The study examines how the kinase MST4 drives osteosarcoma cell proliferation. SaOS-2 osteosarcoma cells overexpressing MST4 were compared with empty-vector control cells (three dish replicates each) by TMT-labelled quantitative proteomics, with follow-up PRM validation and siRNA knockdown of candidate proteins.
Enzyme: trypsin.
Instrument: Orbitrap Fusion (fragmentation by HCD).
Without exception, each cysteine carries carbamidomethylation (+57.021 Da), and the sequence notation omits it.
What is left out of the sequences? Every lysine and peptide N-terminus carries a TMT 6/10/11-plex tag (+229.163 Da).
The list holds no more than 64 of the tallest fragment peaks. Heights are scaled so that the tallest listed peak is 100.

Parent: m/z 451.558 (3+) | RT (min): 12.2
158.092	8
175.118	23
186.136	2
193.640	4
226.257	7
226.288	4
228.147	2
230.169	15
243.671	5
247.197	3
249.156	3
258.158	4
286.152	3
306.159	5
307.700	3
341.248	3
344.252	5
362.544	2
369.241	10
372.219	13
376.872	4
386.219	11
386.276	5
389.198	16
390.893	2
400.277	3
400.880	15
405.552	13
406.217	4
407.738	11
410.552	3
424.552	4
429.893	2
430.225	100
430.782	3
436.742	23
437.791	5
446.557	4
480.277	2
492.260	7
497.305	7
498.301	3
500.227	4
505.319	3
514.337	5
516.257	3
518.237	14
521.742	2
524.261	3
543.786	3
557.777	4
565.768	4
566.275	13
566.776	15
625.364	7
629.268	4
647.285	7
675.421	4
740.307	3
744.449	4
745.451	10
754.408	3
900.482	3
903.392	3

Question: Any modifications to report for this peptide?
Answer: Yes. To be listed: oxidation on M6.

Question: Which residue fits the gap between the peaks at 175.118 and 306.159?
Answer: gap=131.041; residue=methionine (M); residue mass=131.040

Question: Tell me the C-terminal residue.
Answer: That is arginine (R).

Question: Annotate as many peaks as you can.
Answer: 175.118 = y1 +R, 306.159 = y2 +M, 386.276 = b1 +R, 193.640 = b1^2, 514.337 = b2 +Q, 386.219 = b4^2 +QE, 900.482 = b5 +E, 524.261 = b6^2 +M(ox), 158.092 = y1-NH3, 389.198 = y3-CH4SO, 647.285 = y5-CH4SO, 497.305 = b2-NH3, 249.156 = b2-NH3^2, 625.364 = b3-NH3, 754.408 = b4-NH3, 430.225 = p-CH4SO^3, 230.169 = cleaved tag

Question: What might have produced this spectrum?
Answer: RQQEEM(ox)MR
Assignment confidence: good, 95%

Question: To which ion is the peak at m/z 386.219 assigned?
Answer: You are looking at b4^2 at m/z 386.219, which corresponds to the first 4 residues (RQQE), charge 2+.

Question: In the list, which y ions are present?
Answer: y1 and y2.

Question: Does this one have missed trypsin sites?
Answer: 1, C-terminal to R1.